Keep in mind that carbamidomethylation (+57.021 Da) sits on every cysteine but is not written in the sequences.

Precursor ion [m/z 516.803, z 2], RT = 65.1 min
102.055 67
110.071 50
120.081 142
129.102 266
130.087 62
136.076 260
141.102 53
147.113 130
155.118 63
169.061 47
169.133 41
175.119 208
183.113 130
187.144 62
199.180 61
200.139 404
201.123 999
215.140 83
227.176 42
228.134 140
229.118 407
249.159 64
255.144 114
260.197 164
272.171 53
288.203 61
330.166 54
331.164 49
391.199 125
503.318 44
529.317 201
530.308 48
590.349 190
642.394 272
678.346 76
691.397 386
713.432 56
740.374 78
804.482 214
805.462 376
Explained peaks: 147.113 -> y1 +K, 260.197 -> y2 +L, 503.318 -> y5 +SGV, 590.349 -> y6 +S, 691.397 -> y7 +T, 804.482 -> y8 +L, 229.118 -> b2 +DL, 129.102 -> y1-H2O, 130.087 -> y1-NH3, 201.123 -> a2, 187.144 -> LT-CO internal, 199.180 -> LL-CO internal, 215.140 -> LT internal, 227.176 -> LL internal, 331.164 -> SSGV internal
Best hit: DLLTSSGVLK, probability 0.99
Mods: none; Formula: C45H81N11O16; Intensity explained: 50%; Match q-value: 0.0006; Source protein: Zinc finger protein 773 (ZNF773, Q6PK81); Position in protein: 155-164; Taxon: Homo sapiens; Residues whose order the peaks leave open: D1-L2, S6-V8

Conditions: Organism of origin: Homo sapiens. The peptides result from digestion with trypsin. These are HCD spectra acquired on Q Exactive Plus.